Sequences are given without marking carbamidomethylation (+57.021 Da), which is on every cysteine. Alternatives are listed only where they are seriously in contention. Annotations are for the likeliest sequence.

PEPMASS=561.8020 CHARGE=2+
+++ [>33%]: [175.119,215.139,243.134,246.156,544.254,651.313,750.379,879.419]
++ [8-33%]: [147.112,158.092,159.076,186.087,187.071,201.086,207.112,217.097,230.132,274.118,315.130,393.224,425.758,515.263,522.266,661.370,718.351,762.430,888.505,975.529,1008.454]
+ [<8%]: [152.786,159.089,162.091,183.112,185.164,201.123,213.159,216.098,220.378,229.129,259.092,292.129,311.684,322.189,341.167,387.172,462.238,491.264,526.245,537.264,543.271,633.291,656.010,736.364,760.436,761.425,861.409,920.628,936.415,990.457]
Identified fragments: y1 +K (147.11) | y4 +MNV (491.26) | y6 +VA (661.37) | y7 +V (760.44) | y9 +GA (888.51) | y10 +S (975.53) | b3 +FSG (292.13) | b5 +AV (462.24) | b2-H2O (217.10) | b3-H2O (274.12) | a2 (207.11)
Leading candidate: FSGAVVAMNVK
Match confidence: 0.90
Theoretical neutral mass: 1121.5903 Da | Precursor mass error: -0.8 ppm | Intensity explained: 13% | Backbone bonds with an ion: 7 of 10 | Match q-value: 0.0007 | Species: Caenorhabditis elegans | Stretches of unproven order: V6-A7, M8-V10

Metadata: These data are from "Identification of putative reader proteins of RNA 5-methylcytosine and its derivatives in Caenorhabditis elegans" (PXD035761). This one is from Caenorhabditis elegans. Recorded for this sample: material: whole worm lysate, RNA bait pulldown; time: gravid adult; medium: NGM plates with E. coli HB101. Proteolytic enzyme: trypsin. The mass spectrometer used for acquisition was Q Exactive. The peak lists were processed by MaxQuant, which moves fragments of known charge to their 1+ m/z.